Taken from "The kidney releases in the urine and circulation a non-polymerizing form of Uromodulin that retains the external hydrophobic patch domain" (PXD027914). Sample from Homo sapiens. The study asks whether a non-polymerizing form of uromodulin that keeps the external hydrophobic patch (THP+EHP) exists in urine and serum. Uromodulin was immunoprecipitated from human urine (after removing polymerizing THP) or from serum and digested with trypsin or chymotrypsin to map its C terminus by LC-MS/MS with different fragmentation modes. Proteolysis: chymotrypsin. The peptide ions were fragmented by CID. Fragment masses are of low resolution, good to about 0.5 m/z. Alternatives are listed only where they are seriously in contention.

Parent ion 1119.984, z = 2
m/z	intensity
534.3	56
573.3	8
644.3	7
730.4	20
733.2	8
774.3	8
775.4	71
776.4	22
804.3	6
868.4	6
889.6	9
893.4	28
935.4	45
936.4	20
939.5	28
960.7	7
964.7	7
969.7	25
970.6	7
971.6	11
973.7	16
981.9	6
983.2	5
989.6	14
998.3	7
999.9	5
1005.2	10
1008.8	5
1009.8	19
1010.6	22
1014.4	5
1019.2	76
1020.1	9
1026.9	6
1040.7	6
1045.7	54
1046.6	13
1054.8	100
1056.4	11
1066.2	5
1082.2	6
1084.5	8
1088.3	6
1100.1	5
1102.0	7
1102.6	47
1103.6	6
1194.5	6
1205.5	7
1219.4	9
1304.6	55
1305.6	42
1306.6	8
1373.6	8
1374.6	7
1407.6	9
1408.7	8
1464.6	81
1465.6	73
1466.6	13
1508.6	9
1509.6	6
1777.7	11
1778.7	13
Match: GALC[+57.0215]EAETGRC[+57.0215]VC[+57.0215]PSEC[+57.0215]VAL - 99%
Molecular formula: C88H147N27O33S4
Backbone bonds with an ion: 10 of 19
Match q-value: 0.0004
Protein: Agrin (AGRN, O00468)
Residues: 543-562
Observed mass: 2237.953 Da
Residues the ladder does not order: G1-L3, C4-E7, G9-R10, P14-E16, A19-L20
Peak assignments: y5-H2O 573.3 | y7 775.4 | y7 13C 776.4 | a8 804.3 | y8 935.4 | y8 13C 936.4 | b17(2+) 969.7 | y17(2+) 999.9 | b18(2+) 1019.2 | y10 1194.5 | b11 1205.5 | b12 1304.6 | b12 13C 1305.6 | y12 1407.6 | y12 13C 1408.7 | b13 1464.6 | b13 13C 1465.6 | y13 1508.6 | y13 13C 1509.6 | b16 1777.7 | b16 13C 1778.7